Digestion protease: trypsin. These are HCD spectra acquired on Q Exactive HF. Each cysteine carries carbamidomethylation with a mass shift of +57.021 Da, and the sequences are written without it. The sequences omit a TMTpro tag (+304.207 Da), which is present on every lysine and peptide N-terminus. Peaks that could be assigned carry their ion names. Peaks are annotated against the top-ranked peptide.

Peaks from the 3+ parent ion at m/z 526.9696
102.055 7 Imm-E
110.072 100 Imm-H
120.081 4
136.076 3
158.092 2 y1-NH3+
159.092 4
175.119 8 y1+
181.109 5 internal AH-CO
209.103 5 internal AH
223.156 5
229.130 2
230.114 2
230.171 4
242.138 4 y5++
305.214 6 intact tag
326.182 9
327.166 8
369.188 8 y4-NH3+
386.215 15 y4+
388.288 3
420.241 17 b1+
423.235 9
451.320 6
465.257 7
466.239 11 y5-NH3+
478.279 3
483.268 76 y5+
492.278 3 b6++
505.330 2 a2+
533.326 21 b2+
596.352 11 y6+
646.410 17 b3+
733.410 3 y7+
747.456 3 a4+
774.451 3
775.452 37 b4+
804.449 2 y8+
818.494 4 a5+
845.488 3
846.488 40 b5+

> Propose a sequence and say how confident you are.
DLLEAHIPPGGR
Certainty: high, 99%

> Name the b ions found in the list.
b1, b2, b3, b4, b5 and b6.

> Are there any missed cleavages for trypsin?
Missed sites: 0.